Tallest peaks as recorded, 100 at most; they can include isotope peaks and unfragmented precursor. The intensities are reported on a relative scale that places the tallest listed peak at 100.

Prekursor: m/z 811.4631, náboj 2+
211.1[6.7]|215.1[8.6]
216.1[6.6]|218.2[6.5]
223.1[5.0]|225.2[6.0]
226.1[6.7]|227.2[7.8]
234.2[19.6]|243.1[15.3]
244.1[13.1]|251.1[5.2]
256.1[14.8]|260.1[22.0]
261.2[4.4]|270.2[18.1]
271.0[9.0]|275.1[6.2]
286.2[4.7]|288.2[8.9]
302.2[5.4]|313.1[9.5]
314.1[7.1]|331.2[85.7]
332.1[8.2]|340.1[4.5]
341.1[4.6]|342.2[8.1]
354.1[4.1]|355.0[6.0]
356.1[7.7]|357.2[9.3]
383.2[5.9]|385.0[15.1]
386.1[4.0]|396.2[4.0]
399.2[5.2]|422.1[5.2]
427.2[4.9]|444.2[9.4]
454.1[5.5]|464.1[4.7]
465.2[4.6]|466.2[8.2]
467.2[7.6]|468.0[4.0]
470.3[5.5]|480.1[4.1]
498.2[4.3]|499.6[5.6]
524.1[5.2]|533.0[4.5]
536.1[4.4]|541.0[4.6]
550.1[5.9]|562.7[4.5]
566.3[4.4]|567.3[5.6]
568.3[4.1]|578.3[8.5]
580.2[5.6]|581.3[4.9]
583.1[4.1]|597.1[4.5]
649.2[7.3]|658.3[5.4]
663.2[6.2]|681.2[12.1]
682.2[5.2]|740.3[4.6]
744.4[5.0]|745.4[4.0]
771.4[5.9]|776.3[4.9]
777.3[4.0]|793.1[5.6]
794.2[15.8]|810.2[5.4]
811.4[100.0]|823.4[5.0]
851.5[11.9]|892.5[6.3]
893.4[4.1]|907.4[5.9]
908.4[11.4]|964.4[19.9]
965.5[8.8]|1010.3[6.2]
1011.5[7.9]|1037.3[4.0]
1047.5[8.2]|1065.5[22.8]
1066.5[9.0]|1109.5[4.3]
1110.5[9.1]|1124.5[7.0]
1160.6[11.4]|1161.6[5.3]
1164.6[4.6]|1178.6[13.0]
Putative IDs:
1. AALELSEHITLIPSK - 99%
Molecular formula: C73H124N18O23; Calculated monoisotopic mass: 1620.9087 Da; Mass error: +1.8 ppm; Matched intensity: 36%; Bond coverage: 10 of 14; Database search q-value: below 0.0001; Protein match: Uncharacterized protein YdfG (ydfG, P96684); Protein's organism: Bacillus subtilis
Ion assignments: 234.2 -> y2, 256.1 -> b3, 313.1 -> y3-H2O, 331.2 -> y3, 357.2 -> a4, 385.0 -> b4, 386.1 -> b4 isotope, 427.2 -> y4-NH3, 444.2 -> y4, 470.3 -> a5, 498.2 -> b5, 567.3 -> b6-H2O, 658.3 -> y6, 771.4 -> y7, 851.5 -> b8, 908.4 -> y8, 964.4 -> b9, 965.5 -> b9 isotope, 1047.5 -> b10-H2O, 1065.5 -> b10, 1066.5 -> b10 isotope, 1124.5 -> y10, 1160.6 -> b11-H2O, 1161.6 -> b11-H2O isotope, 1178.6 -> b11

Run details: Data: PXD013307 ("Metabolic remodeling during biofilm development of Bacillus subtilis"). This one is from Bacillus subtilis subsp. subtilis NCIB 3610 = ATCC 6051 = DSM 10. Sample details: strain: NCIB 3610; material: pellicle biofilm cells; time: 28 h. Protein cleavage by trypsin. Fragmentation = HCD. The fragment scans are low resolution (about ±0.5 m/z).